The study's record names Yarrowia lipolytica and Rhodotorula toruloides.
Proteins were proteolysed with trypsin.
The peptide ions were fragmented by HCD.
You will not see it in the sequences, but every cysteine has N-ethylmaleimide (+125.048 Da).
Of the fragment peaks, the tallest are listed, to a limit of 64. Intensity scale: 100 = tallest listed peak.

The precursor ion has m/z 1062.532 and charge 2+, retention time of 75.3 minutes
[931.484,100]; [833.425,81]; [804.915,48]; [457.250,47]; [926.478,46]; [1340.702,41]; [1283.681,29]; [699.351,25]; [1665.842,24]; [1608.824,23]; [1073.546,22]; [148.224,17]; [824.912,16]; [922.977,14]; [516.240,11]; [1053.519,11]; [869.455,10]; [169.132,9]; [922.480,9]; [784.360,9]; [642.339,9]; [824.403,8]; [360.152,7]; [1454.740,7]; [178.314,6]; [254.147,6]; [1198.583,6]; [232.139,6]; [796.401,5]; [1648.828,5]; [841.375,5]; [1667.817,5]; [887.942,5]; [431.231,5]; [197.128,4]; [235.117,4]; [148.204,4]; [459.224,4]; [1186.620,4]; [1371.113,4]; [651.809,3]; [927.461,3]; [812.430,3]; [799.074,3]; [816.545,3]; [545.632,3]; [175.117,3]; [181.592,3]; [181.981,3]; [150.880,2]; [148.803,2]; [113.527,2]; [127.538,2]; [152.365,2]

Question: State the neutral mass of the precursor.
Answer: The expression (m/z − 1.00728) × 2 evaluates to 2123.049 Da.

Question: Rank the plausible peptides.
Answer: FDPVGPGNGPLFGGIGGQPGAGR
Posterior probability: 99%

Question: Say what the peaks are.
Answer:
m/z 931.484: y21²⁺
m/z 833.425: y19²⁺
m/z 804.915: y18²⁺
m/z 457.250: y5
m/z 926.478: y11
m/z 1340.702: y15
m/z 1283.681: y14
m/z 699.351: y8
m/z 1665.842: y19
m/z 1608.824: y18
m/z 1073.546: y12
m/z 824.912: y19-NH3²⁺
m/z 922.977: y21-NH3²⁺
m/z 516.240: b5
m/z 1053.519: prec-H2O²⁺
m/z 869.455: y10
m/z 169.132: internal PV-CO
m/z 784.360: b8
m/z 642.339: y7
m/z 360.152: b3
m/z 1454.740: y16
m/z 254.147: internal PVG
m/z 1198.583: b12
m/z 232.139: y2
m/z 796.401: y18-NH3²⁺
m/z 1648.828: y19-NH3
m/z 841.375: b9
m/z 1667.817: b18
m/z 431.231: a4
m/z 197.128: internal PV
m/z 459.224: b4
m/z 1186.620: y13
m/z 812.430: y9
m/z 175.117: y1

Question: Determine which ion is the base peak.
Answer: m/z 931.484 represents y21²⁺, namely the last 21 residues (PVGPGNGPLFGGIGGQPGAGR), charge 2+.

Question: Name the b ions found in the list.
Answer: b3, b4, b5, b8, b9, b12 and b18.